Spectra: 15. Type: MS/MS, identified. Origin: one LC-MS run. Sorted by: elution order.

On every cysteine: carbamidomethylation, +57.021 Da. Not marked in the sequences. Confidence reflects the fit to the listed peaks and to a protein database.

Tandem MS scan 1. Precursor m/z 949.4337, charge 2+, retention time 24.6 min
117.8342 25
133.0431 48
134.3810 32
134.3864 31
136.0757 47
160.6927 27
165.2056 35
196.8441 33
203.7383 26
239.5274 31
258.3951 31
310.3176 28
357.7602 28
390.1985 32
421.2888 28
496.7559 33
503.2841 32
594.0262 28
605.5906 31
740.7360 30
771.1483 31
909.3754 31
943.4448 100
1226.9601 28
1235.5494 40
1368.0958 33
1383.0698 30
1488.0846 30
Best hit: EASRSSPVEYECINEK
Confidence: 0.90
Other candidates: none
Modified residues: only the fixed ones; Intensity explained: 31%; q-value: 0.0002; Order taken from the database: E1-E9, Y10-E11, N14-K16
Peak identities:
m/z 390.1985: y3
m/z 503.2841: y4
m/z 943.4448: b9
m/z 1235.5494: b11
m/z 133.0431: Imm-C(cam)
m/z 136.0757: Imm-Y

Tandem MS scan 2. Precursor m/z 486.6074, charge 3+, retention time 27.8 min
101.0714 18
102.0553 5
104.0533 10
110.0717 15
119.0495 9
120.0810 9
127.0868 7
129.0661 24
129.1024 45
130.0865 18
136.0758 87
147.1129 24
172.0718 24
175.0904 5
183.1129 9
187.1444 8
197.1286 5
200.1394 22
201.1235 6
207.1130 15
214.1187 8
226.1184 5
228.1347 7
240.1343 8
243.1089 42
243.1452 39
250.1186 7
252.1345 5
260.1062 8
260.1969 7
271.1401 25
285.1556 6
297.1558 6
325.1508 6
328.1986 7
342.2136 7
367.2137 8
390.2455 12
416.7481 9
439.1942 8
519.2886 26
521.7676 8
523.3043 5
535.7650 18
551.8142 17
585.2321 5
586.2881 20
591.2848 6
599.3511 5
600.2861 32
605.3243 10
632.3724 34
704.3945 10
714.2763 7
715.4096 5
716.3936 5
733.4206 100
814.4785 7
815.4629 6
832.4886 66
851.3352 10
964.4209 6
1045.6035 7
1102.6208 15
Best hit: AGNLGGGVVTIERSK
Confidence: 0.99
Other candidates: none
Modified residues: none; Intensity explained: 60%; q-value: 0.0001; Order taken from the database: A1-G2, G6-V8, R13-S14
Peak identities:
m/z 147.1129: y1
m/z 390.2455: y3
m/z 519.2886: y4
m/z 632.3724: y5
m/z 733.4206: y6
m/z 367.2137: y6^2+
m/z 832.4886: y7
m/z 416.7481: y7^2+
m/z 1045.6035: y10
m/z 523.3043: y10^2+
m/z 1102.6208: y11
m/z 551.8142: y11^2+
m/z 129.0661: b2
m/z 243.1089: b3
m/z 129.1024: y1-18
m/z 130.0865: y1-17
m/z 715.4096: y6-18
m/z 716.3936: y6-17
m/z 814.4785: y7-18
m/z 815.4629: y7-17
m/z 599.3511: y12-18^2+
m/z 101.0714: a2
m/z 172.0718: int. GN
m/z 183.1129: int. VT-18
m/z 200.1394: int. NL-28
m/z 201.1235: int. VT
m/z 214.1187: int. GGV
m/z 228.1347: int. NL
m/z 271.1401: int. GGGV
m/z 285.1556: int. GNL
m/z 102.0553: Imm-E
Further peaks fit a co-eluting peptide: YAMQLHEDCYK/3 at m/z 486.54, with y4 585.2321, y5 714.2763, y6 851.3352, y7 964.4209

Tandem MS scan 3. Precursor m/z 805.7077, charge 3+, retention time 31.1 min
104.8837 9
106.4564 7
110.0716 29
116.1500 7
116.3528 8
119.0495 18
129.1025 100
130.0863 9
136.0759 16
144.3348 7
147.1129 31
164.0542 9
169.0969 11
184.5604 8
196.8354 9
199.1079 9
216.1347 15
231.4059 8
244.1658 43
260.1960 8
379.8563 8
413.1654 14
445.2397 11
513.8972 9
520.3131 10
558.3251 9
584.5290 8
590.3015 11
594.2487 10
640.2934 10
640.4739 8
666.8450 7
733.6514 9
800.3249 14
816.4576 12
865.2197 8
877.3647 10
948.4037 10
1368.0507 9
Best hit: YCRPESQEHPEADPGAAPYLK
Confidence: 0.90
Other candidates: none
Modified residues: only the fixed ones; Intensity explained: 50%; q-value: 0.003; Order taken from the database: Y1-H9, P10-D13, P14-G15, P18-Y19
Peak identities:
m/z 147.1129: y1
m/z 260.1960: y2
m/z 520.3131: y4
m/z 816.4576: y8
m/z 594.2487: b9^2+
m/z 800.3249: b13^2+
m/z 877.3647: b15^2+
m/z 948.4037: b17^2+
m/z 129.1025: y1-18
m/z 130.0863: y1-17
m/z 413.1654: int. PEAD
m/z 110.0716: Imm-H
m/z 136.0759: Imm-Y

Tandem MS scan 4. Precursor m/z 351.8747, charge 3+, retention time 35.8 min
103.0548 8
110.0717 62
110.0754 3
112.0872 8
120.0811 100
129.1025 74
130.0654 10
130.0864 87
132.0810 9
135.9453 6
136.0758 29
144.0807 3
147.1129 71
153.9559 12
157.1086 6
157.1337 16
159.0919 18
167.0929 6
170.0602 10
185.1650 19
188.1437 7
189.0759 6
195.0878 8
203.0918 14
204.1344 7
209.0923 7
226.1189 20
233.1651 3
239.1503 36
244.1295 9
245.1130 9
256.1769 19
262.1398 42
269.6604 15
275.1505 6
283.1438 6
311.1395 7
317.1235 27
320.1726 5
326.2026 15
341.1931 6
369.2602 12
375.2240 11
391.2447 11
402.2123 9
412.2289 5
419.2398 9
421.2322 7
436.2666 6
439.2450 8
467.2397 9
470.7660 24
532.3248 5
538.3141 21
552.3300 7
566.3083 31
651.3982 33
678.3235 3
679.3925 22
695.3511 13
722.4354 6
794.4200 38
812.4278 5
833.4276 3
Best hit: LVRYFLDK
Confidence: 0.99
Other candidates: none
Modified residues: none; Intensity explained: 58%; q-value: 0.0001; Order taken from the database: none
Peak identities:
m/z 147.1129: y1
m/z 262.1398: y2
m/z 375.2240: y3
m/z 421.2322: y6^2+
m/z 470.7660: y7^2+
m/z 369.2602: b3
m/z 532.3248: b4
m/z 679.3925: b5
m/z 129.1025: y1-18
m/z 130.0864: y1-17
m/z 244.1295: y2-18
m/z 245.1130: y2-17
m/z 412.2289: y6-18^2+
m/z 185.1650: a2
m/z 651.3982: a5
m/z 256.1769: int. VR
m/z 283.1438: int. YF-28
m/z 311.1395: int. YF
m/z 320.1726: int. RY
m/z 419.2398: int. VRY
m/z 467.2397: int. RYF
m/z 566.3083: int. VRYF
m/z 112.0872: Imm-R-17
m/z 120.0811: Imm-F
m/z 136.0758: Imm-Y

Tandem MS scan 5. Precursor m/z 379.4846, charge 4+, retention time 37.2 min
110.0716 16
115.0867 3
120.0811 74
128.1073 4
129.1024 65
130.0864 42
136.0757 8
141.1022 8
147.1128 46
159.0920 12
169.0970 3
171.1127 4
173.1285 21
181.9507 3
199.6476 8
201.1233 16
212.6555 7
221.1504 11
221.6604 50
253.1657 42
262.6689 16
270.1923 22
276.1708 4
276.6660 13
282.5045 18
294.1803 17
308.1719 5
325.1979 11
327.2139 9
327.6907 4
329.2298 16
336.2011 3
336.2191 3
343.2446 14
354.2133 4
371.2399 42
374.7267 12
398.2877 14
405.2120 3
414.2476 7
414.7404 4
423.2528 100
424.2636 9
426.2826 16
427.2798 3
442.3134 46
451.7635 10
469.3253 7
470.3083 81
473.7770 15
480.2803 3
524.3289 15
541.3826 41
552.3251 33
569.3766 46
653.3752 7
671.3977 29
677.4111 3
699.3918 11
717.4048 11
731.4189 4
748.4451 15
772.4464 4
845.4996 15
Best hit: LRTVVTPARVQFK
Confidence: 0.99
Other candidates: none
Modified residues: none; Intensity explained: 74%; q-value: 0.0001; Order taken from the database: L1-R2, R9-Q11
Peak identities:
m/z 147.1128: y1
m/z 294.1803: y2
m/z 677.4111: y5
m/z 748.4451: y6
m/z 374.7267: y6^2+
m/z 845.4996: y7
m/z 423.2528: y7^2+
m/z 282.5045: y7^3+
m/z 473.7770: y8^2+
m/z 270.1923: b2
m/z 371.2399: b3
m/z 470.3083: b4
m/z 569.3766: b5
m/z 129.1024: y1-18
m/z 130.0864: y1-17
m/z 276.1708: y2-18
m/z 405.2120: y3-17
m/z 731.4189: y6-17
m/z 414.7404: y7-17^2+
m/z 253.1657: b2-17
m/z 354.2133: b3-17
m/z 343.2446: a3
m/z 442.3134: a4
m/z 541.3826: a5
m/z 141.1022: int. PA-28
m/z 169.0970: int. PA
m/z 173.1285: int. TV-28
m/z 201.1233: int. TV
m/z 325.1979: int. PAR
m/z 327.2139: int. ARV
m/z 424.2636: int. PARV
m/z 552.3251: int. PARVQ
m/z 699.3918: int. PARVQF
m/z 120.0811: Imm-F

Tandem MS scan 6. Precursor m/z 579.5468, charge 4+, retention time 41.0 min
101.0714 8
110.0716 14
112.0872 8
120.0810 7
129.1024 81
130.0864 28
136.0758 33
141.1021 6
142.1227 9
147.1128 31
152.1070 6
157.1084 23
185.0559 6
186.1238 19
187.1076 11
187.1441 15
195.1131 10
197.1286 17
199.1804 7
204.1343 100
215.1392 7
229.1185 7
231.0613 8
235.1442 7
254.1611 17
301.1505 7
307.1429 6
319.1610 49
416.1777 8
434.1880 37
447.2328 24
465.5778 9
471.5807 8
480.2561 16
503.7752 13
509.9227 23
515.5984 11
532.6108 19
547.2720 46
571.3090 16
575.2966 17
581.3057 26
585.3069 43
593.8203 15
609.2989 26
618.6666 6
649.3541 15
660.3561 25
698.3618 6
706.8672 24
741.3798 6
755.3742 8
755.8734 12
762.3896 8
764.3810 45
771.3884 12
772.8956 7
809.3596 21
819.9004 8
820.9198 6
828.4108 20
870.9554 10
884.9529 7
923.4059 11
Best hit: RPPEEQRLYKDDQLLDDGK
Confidence: 0.99
Other candidates: none
Modified residues: none; Intensity explained: 74%; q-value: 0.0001; Order taken from the database: R1-P2, P3-E4, Q6-R7
Peak identities:
m/z 147.1128: y1
m/z 204.1343: y2
m/z 319.1610: y3
m/z 434.1880: y4
m/z 547.2720: y5
m/z 660.3561: y6
m/z 254.1611: b2
m/z 480.2561: b4
m/z 609.2989: b5
m/z 447.2328: b7^2+
m/z 503.7752: b8^2+
m/z 585.3069: b9^2+
m/z 649.3541: b10^2+
m/z 706.8672: b11^2+
m/z 471.5807: b11^3+
m/z 764.3810: b12^2+
m/z 509.9227: b12^3+
m/z 828.4108: b13^2+
m/z 884.9529: b14^2+
m/z 129.1024: y1-18
m/z 130.0864: y1-17
m/z 186.1238: y2-18
m/z 187.1076: y2-17
m/z 301.1505: y3-18
m/z 416.1777: y4-18
m/z 771.3884: y7-17
m/z 755.3742: b12-18^2+
m/z 755.8734: b12-17^2+
m/z 819.9004: b13-17^2+
m/z 581.3057: a5
m/z 195.1131: int. PP
m/z 229.1185: int. LD
m/z 231.0613: int. DD
m/z 101.0714: Imm-Q
m/z 112.0872: Imm-R-17
m/z 136.0758: Imm-Y

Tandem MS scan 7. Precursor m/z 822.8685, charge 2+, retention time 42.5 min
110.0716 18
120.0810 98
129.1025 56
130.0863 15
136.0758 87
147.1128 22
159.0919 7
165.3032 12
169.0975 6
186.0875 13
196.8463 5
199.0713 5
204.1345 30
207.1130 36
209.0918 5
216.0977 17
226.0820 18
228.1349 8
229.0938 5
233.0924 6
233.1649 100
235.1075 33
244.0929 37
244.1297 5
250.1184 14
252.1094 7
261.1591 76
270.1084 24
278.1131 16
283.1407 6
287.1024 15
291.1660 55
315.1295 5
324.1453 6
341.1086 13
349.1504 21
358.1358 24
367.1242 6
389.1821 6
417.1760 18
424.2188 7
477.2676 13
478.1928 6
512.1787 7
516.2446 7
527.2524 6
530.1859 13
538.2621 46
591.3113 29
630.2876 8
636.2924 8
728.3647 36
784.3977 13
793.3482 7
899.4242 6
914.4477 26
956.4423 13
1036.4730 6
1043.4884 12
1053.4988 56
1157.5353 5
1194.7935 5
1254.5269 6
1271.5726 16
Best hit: YANENPGDFVNYNK
Confidence: 0.99
Other candidates: none
Modified residues: none; Intensity explained: 56%; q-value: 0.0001; Order taken from the database: Y1-A2, F9-V10, Y12-N13
Peak identities:
m/z 147.1128: y1
m/z 424.2188: y3
m/z 538.2621: y4
m/z 784.3977: y6
m/z 899.4242: y7
m/z 956.4423: y8
m/z 1053.4988: y9
m/z 527.2524: y9^2+
m/z 235.1075: b2
m/z 349.1504: b3
m/z 478.1928: b4
m/z 129.1025: y1-18
m/z 130.0863: y1-17
m/z 244.1297: y2-17
m/z 1036.4730: y9-17
m/z 207.1130: a2
m/z 186.0875: int. AN
m/z 216.0977: int. NE-28
m/z 226.0820: int. NE-18
m/z 244.0929: int. NE
m/z 250.1184: int. NY-28
m/z 270.1084: int. PGD
m/z 278.1131: int. NY
m/z 315.1295: int. ANE
m/z 358.1358: int. NEN
m/z 417.1760: int. PGDF
m/z 516.2446: int. PGDFV
m/z 630.2876: int. PGDFVN
m/z 120.0810: Imm-F
m/z 136.0758: Imm-Y
Further peaks fit a co-eluting peptide: IFINNEWHNSVSGK/2 at m/z 822.91, with y2 204.1345, b2 261.1591, y3 291.1660, y5 477.2676, y6 591.3113, y7 728.3647, y8 914.4477, y9 1043.4884, y10 1157.5353, y11 1271.5726

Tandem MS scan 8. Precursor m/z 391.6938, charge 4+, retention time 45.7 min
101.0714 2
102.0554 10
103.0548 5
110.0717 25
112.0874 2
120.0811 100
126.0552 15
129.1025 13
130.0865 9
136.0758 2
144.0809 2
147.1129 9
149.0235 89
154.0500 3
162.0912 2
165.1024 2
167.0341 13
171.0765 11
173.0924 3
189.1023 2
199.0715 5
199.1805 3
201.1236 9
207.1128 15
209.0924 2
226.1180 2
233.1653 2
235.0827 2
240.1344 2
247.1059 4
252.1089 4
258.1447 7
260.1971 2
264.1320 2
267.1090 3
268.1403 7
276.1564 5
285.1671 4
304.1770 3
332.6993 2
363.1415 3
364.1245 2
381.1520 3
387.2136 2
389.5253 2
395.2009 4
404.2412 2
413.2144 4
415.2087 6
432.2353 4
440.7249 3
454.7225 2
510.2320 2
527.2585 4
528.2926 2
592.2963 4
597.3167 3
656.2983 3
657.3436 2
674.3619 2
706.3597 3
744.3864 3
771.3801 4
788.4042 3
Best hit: ESFQRFLENHEK
Confidence: 0.90
Other candidates: none
Modified residues: none; Intensity explained: 52%; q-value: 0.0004; Order taken from the database: E1-L7
Peak identities:
m/z 147.1129: y1
m/z 276.1564: y2
m/z 413.2144: y3
m/z 207.1128: y3^2+
m/z 527.2585: y4
m/z 264.1320: y4^2+
m/z 656.2983: y5
m/z 129.1025: y1-18
m/z 130.0865: y1-17
m/z 258.1447: y2-18
m/z 395.2009: y3-18
m/z 510.2320: y4-17
m/z 592.2963: y9-17^2+
m/z 199.0715: b2-18
m/z 102.0554: a1
m/z 252.1089: int. NH
m/z 267.1090: int. HE
m/z 285.1671: int. QR
m/z 304.1770: int. RF
m/z 363.1415: int. ENH-18
m/z 381.1520: int. ENH
m/z 432.2353: int. FQR
m/z 101.0714: Imm-Q
m/z 110.0717: Imm-H
m/z 112.0874: Imm-R-17
m/z 120.0811: Imm-F

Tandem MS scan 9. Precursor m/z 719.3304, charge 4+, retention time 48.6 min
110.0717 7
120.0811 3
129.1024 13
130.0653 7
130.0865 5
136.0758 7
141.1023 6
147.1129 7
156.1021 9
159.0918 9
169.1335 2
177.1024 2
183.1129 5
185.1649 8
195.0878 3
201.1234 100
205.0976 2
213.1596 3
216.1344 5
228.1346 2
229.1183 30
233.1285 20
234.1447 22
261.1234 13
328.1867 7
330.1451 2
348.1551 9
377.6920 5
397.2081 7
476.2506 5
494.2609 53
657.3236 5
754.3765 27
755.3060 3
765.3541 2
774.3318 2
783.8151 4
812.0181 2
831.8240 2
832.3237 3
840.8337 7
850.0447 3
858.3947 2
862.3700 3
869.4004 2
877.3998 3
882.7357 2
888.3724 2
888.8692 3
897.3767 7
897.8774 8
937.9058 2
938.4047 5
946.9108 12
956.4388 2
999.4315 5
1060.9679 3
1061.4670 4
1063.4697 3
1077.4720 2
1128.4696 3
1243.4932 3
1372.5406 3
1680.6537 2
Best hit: DIVLNGHEDEHRESTWSDPYPYSK
Confidence: 0.99
Other candidates: none
Modified residues: none; Intensity explained: 75%; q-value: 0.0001; Order taken from the database: D1-I2, N5-W16
Peak identities:
m/z 147.1129: y1
m/z 234.1447: y2
m/z 397.2081: y3
m/z 494.2609: y4
m/z 657.3236: y5
m/z 754.3765: y6
m/z 377.6920: y6^2+
m/z 869.4004: y7
m/z 956.4388: y8
m/z 812.0181: y20^3+
m/z 882.7357: y22^3+
m/z 229.1183: b2
m/z 328.1867: b3
m/z 1060.9679: b18^2+
m/z 129.1024: y1-18
m/z 130.0865: y1-17
m/z 216.1344: y2-18
m/z 476.2506: y4-18
m/z 201.1234: a2
m/z 185.1649: int. IV-28
m/z 195.0878: int. GH
m/z 213.1596: int. IV
m/z 228.1346: int. LN
m/z 233.1285: int. PY-28
m/z 261.1234: int. PY
m/z 330.1451: int. PYS-18
m/z 348.1551: int. PYS
m/z 110.0717: Imm-H
m/z 136.0758: Imm-Y
m/z 159.0918: Imm-W
m/z 1061.4670: b18^2+ iso1

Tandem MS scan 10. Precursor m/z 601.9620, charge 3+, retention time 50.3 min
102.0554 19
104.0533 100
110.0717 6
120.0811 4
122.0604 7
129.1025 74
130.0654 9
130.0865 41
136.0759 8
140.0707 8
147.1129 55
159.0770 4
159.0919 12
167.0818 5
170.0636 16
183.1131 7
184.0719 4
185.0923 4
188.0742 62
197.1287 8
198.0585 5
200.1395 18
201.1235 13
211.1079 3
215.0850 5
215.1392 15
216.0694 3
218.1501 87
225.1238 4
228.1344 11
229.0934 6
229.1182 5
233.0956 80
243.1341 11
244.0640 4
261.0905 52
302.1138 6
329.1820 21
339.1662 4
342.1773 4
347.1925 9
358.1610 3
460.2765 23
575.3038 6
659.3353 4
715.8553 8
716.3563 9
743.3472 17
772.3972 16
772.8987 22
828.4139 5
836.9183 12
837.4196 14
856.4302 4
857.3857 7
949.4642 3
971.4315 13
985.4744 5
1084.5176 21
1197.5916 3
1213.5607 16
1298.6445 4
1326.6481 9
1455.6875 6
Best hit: MELNNPRSTWDLEAK
Confidence: 0.99
Other candidates: none
Modified residues: none; Intensity explained: 74%; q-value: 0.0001; Order taken from the database: N4-R7, S8-W10
Peak identities:
m/z 147.1129: y1
m/z 218.1501: y2
m/z 347.1925: y3
m/z 460.2765: y4
m/z 575.3038: y5
m/z 949.4642: y8
m/z 715.8553: y12^2+
m/z 772.3972: y13^2+
m/z 836.9183: y14^2+
m/z 261.0905: b2
m/z 129.1025: y1-18
m/z 130.0865: y1-17
m/z 200.1395: y2-18
m/z 201.1235: y2-17
m/z 329.1820: y3-18
m/z 1298.6445: y11-18
m/z 233.0956: a2
m/z 215.1392: int. EL-28
m/z 225.1238: int. EL-18
m/z 228.1344: int. LN
m/z 229.0934: int. NN
m/z 229.1182: int. DL
m/z 243.1341: int. EL
m/z 302.1138: int. WD
m/z 342.1773: int. LNN
m/z 358.1610: int. DLE
m/z 743.3472: int. PRSTWD
m/z 102.0554: Imm-E
m/z 104.0533: Imm-M
m/z 159.0919: Imm-W
m/z 716.3563: y12^2+ iso1
m/z 772.8987: y13^2+ iso1
m/z 837.4196: y14^2+ iso1

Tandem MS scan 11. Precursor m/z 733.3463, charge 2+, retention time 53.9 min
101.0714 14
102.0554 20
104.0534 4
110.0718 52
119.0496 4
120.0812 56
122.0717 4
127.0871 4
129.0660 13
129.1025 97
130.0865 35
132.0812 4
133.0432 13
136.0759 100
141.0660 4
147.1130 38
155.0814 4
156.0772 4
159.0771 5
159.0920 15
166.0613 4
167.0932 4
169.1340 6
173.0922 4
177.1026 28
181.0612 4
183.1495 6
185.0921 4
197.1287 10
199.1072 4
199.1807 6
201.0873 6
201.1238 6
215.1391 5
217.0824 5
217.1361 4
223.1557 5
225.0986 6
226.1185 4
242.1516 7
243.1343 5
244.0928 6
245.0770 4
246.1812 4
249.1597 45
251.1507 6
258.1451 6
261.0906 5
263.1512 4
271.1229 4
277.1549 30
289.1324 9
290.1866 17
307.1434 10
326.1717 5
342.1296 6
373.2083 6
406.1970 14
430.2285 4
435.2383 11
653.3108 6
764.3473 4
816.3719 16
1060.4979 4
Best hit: YLEMIYSMCKK
Confidence: 0.98
Other candidates: none
Modified residues: only the fixed ones; Intensity explained: 51%; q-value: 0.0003; Order taken from the database: Y1-L2, M4-I5, S7-M8, C9-K10
Peak identities:
m/z 147.1130: y1
m/z 435.2383: y3
m/z 653.3108: y5
m/z 816.3719: y6
m/z 1060.4979: y8
m/z 277.1549: b2
m/z 406.1970: b3
m/z 129.1025: y1-18
m/z 130.0865: y1-17
m/z 249.1597: a2
m/z 102.0554: Imm-E
m/z 104.0534: Imm-M
m/z 133.0432: Imm-C(cam)
m/z 136.0759: Imm-Y

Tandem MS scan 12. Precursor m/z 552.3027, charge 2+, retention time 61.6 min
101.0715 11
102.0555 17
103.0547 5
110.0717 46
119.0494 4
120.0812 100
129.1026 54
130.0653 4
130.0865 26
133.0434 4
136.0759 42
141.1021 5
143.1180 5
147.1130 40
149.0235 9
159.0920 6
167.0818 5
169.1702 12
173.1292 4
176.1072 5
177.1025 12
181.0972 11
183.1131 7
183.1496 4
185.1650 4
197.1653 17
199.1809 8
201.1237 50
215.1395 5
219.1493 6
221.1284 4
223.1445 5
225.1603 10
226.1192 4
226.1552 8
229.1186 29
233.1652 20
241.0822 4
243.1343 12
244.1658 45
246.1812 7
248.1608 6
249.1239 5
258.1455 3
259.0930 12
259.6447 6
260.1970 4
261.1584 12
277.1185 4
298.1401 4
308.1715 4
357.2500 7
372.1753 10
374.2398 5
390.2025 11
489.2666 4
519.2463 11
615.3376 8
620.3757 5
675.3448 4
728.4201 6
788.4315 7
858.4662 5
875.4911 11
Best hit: VEFIEELPK
Confidence: 0.99
Other candidates: none
Modified residues: none; Intensity explained: 63%; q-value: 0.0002; Order taken from the database: V1-E2
Peak identities:
m/z 147.1130: y1
m/z 244.1658: y2
m/z 357.2500: y3
m/z 615.3376: y5
m/z 308.1715: y5^2+
m/z 728.4201: y6
m/z 875.4911: y7
m/z 229.1186: b2
m/z 489.2666: b4
m/z 129.1026: y1-18
m/z 130.0865: y1-17
m/z 226.1552: y2-18
m/z 858.4662: y7-17
m/z 201.1237: a2
m/z 215.1395: int. IE-28
m/z 233.1652: int. FI-28
m/z 241.0822: int. EE-18
m/z 243.1343: int. IE
m/z 249.1239: int. EF-28
m/z 259.0930: int. EE
m/z 261.1584: int. FI
m/z 277.1185: int. EF
m/z 372.1753: int. IEE
m/z 390.2025: int. EFI
m/z 519.2463: int. EFIE
m/z 102.0555: Imm-E
m/z 120.0812: Imm-F

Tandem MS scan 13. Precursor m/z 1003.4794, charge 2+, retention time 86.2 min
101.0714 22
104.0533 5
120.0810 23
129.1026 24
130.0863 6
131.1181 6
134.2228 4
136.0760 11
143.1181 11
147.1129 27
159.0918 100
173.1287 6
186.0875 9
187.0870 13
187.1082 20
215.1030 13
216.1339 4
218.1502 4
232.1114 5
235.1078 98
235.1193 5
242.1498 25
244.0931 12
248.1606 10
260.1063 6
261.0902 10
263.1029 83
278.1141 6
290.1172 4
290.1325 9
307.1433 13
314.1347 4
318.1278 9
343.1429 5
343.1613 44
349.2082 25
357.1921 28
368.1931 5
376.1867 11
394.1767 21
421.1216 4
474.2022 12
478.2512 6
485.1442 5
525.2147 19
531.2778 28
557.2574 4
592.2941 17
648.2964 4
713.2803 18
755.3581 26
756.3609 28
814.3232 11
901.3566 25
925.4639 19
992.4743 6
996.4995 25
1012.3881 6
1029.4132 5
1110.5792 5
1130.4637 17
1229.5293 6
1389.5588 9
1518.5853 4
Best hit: DVQMLQDAISKMDPTDAK
Confidence: 0.90
Other candidates: none
Modified residues: none; Intensity explained: 20%; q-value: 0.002; Order taken from the database: D1-V2, L5-I9, S10-D13, P14-D16
Peak identities:
m/z 147.1129: y1
m/z 218.1502: y2
m/z 531.2778: y5
m/z 992.4743: y9
m/z 215.1030: b2
m/z 343.1613: b3
m/z 474.2022: b4
m/z 129.1026: y1-18
m/z 130.0863: y1-17
m/z 187.1082: a2
m/z 101.0714: Imm-Q
m/z 104.0533: Imm-M
Further peaks fit a co-eluting peptide: DFLQGSSCIAGIYNETTK/2 at m/z 1002.47, with y2 248.1606, b2 263.1029, y3 349.2082, b3 376.1867, y4 478.2512, y5 592.2941, b6 648.2964, y6 755.3581, y8 925.4639, y9 996.4995

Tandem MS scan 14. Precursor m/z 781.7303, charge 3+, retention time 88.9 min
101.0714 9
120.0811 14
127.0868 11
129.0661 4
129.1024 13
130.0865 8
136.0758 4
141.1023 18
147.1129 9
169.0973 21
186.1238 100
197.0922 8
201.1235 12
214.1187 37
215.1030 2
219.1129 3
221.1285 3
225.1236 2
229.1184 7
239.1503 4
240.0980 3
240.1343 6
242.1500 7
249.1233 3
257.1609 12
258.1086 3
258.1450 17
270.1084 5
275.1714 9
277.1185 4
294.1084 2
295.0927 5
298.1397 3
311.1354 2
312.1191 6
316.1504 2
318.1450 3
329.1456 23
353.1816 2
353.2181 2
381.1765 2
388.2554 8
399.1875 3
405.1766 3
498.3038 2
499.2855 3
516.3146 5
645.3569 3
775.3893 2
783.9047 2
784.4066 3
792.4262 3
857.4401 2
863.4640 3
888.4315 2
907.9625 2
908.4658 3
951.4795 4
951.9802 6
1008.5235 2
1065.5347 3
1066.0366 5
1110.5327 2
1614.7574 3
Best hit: NVDLSTFYQNRAAAFEQLQK
Confidence: 0.99
Other candidates: none
Modified residues: none; Intensity explained: 79%; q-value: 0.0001; Order taken from the database: N1-V2, Y8-A13
Peak identities:
m/z 147.1129: y1
m/z 275.1714: y2
m/z 388.2554: y3
m/z 516.3146: y4
m/z 645.3569: y5
m/z 792.4262: y6
m/z 863.4640: y7
m/z 783.9047: y13^2+
m/z 857.4401: y14^2+
m/z 907.9625: y15^2+
m/z 951.4795: y16^2+
m/z 1065.5347: y18^2+
m/z 214.1187: b2
m/z 329.1456: b3
m/z 129.1024: y1-18
m/z 130.0865: y1-17
m/z 257.1609: y2-18
m/z 258.1450: y2-17
m/z 498.3038: y4-18
m/z 499.2855: y4-17
m/z 197.0922: b2-17
m/z 311.1354: b3-18
m/z 312.1191: b3-17
m/z 186.1238: a2
m/z 201.1235: int. LS
m/z 215.1030: int. VD
m/z 219.1129: int. AF
m/z 221.1285: int. TF-28
m/z 229.1184: int. DL
m/z 240.0980: int. EQ-18
m/z 242.1500: int. QL
m/z 249.1233: int. TF
m/z 258.1086: int. EQ
m/z 277.1185: int. FE
m/z 298.1397: int. DLS-18
m/z 316.1504: int. DLS
m/z 405.1766: int. FEQ
m/z 101.0714: Imm-Q
m/z 120.0811: Imm-F
m/z 136.0758: Imm-Y
m/z 784.4066: y13^2+ iso1
m/z 908.4658: y15^2+ iso1
m/z 951.9802: y16^2+ iso1
m/z 1066.0366: y18^2+ iso1

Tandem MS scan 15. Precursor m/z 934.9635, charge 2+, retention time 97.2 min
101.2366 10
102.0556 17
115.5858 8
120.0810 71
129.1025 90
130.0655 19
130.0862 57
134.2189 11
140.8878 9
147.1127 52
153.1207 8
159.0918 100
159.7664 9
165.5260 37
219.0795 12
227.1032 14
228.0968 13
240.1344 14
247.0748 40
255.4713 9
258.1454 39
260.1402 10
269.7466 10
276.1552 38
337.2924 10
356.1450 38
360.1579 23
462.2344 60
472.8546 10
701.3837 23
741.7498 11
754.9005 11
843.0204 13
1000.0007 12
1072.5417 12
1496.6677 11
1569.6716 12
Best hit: DMLLERGVSAFSTWEK
Confidence: 0.90
Other candidates: none
Modified residues: none; Intensity explained: 65%; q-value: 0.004; Order taken from the database: D1-M2, L4-A10, F11-T13
Peak identities:
m/z 147.1127: y1
m/z 276.1552: y2
m/z 462.2344: y3
m/z 247.0748: b2
m/z 360.1579: b3
m/z 1072.5417: b10
m/z 129.1025: y1-18
m/z 130.0862: y1-17
m/z 258.1454: y2-18
m/z 219.0795: a2
m/z 102.0556: Imm-E
m/z 120.0810: Imm-F
m/z 159.0918: Imm-W

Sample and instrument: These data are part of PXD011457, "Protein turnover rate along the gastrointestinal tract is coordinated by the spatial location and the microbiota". The biological source of the sample is Mus musculus. Experimental condition: fraction: SAX fraction pH 3. The proteins had been digested by trypsin. The peptide ions were fragmented by HCD.